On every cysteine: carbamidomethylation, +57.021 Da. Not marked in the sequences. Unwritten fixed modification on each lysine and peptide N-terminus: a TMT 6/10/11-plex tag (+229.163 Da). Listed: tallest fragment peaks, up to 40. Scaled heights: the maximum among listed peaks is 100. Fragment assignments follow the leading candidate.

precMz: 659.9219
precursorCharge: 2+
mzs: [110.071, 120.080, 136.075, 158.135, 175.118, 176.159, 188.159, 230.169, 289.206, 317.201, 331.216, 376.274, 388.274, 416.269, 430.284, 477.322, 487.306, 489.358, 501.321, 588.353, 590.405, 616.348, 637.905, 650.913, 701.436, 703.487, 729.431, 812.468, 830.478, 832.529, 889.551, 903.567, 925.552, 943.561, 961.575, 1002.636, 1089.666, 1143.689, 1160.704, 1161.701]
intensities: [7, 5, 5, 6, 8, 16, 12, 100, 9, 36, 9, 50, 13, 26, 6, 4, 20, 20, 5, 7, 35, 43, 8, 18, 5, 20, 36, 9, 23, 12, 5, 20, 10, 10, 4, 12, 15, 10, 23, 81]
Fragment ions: y1 +K 376.27, y2 +L 489.36, y3 +T 590.41, y4 +L 703.49, y5 +E 832.53, y6 +A 903.57, y7 +V 1002.64, b1 +S 317.20, b2 +V 416.27, b3 +A 487.31, b4 +E 616.35, b5 +L 729.43, b6 +T 830.48, b7 +L 943.56, b6-H2O 812.47, b7-H2O 925.55, a1 289.21, a2 388.27, a4 588.35, a5 701.44, p-H2O 2+ 650.91, whole tag 230.17
Likeliest peptide: SVAELTLK - very high, 99%
Modifications: only the fixed ones; Monoisotopic mass: 1317.8273 Da; Precursor error: +1.4 ppm; Explained intensity: 70%; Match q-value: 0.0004; Precursor neutral mass: 1317.829 Da

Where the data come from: The sample derives from Nematostella vectensis. Sample conditions: material: decellularized mesoglea (extracellular matrix). Digest: trypsin. The instrument in this experiment was Q Exactive.